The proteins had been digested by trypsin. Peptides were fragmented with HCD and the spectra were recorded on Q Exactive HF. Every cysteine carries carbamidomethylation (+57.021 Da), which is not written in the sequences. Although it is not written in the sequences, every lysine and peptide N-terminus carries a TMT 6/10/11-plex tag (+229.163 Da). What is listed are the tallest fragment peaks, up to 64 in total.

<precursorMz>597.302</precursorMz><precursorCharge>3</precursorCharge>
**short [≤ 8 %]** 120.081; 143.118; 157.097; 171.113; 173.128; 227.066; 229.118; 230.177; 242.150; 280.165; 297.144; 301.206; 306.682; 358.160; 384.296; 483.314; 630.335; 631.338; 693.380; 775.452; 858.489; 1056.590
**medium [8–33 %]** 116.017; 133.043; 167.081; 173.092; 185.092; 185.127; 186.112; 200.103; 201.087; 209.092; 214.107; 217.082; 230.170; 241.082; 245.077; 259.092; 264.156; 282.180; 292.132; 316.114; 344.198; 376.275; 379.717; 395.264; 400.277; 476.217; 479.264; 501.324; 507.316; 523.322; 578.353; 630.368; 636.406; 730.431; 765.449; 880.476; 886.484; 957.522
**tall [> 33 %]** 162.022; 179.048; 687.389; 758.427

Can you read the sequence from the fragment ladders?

Converting the precursor at m/z 597.302 (3+) to neutral mass gives 1788.884 Da.

y series, reading in from the C-terminus, initial value water plus a proton (19.018):
y1 179.048: +160.030 = C(+57.02)
y2 292.132: +113.084 = L/I
y4 476.217: +184.085 = a gap, perhaps P + S
The last y ion falls 1313.67 short of MH+, which corresponds to a gap of unknown composition

b ions: N-terminus first, starting mass one proton (1.007):
b1 301.206: +300.199 = A with the terminal +229.16
b2 400.277: +99.071 = V
b3 501.324: +101.047 = T
b4 630.368: +129.044 = E
b5 687.389: +57.021 = G
b6 758.427: +71.038 = A
b7 886.484: +128.057 = Q
b8 957.522: +71.038 = A
b9 1056.590: +99.068 = V

b 1056.590 plus y 476.217 differs from the neutral mass plus two protons by 258.09 = a mass that would fit E + E

These singly charged ions give only part of the sequence: AVTEGAQAV[gap 258.09][gap 184.085]LC. L is written for L/I.

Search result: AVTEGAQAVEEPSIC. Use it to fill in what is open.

- EE: calculated 258.085, observed 258.09
- PS: calculated 184.085, observed 184.085
The peptide's calculated mass is 1788.877 Da.

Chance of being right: 99%
Ion assignments: Imm-C(cam) (133.04), y1 (179.05), whole tag (230.17), y2 (292.13), b1 (301.21), int VEE (358.16), b2 (400.28), y4 (476.22), b3-H2O (483.31), b3 (501.32), b4 (630.37), b5 (687.39), a6 (730.43), b6 (758.43), a7 (858.49), b7 (886.48), b8 (957.52), b9 (1056.59)